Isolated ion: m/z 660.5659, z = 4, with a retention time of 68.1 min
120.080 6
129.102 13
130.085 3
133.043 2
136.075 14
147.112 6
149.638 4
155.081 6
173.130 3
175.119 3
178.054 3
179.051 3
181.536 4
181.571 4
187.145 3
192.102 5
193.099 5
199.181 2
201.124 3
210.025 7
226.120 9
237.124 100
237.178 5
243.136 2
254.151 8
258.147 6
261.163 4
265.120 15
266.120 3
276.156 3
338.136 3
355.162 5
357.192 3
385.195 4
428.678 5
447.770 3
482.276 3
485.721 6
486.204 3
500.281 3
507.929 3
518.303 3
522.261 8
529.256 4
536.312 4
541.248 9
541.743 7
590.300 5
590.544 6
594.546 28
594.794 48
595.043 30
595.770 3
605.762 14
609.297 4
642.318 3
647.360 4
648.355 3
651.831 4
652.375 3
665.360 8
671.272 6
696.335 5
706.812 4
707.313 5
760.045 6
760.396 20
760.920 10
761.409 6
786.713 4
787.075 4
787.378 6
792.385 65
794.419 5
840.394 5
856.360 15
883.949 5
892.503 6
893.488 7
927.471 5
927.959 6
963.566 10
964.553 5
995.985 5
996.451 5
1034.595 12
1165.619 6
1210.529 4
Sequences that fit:
1. TYPGVMHSSC(+57.02)PQEMAAVKEFLEK (prob. 99%)
Modified residues: carbamidomethylation on C10; Molecular formula: C115H179N29O36S3; Calculated monoisotopic mass: 2638.2230 Da; Error: +4.4 ppm; Bonds covered: 12 of 22; Species: Homo sapiens; Residues the ladder does not order: T1-Y2, P3-M6, H7-S9, P11-E13, V17-K18, F20-L21
Assigned peaks: immonium F = 120.08, y1-H2O+ = 129.10, y1-NH3+ = 130.09, immonium C(cam) = 133.04, immonium Y = 136.08, y1+ = 147.11, internal PG = 155.08, internal PQ = 226.12, a2+ = 237.12, internal LE = 243.14, internal PGV = 254.15, y2-H2O+ = 258.15, internal FL = 261.16, b2+ = 265.12, y2+ = 276.16, internal PQE = 355.16, internal PGVM = 385.20, y8++ = 482.28, internal PQEM = 486.20, y4-H2O+ = 518.30, y4+ = 536.31, y5+ = 665.36, y13++ = 760.40, y21+++ = 792.39, y14++ = 840.39, y7+ = 892.50, y8+ = 963.57, y17++ = 995.99, y9+ = 1034.60, y10+ = 1165.62

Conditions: The sample under study is from Homo sapiens. The peptides result from digestion with trypsin. Note that the data were acquired on Orbitrap Eclipse with HCD fragmentation.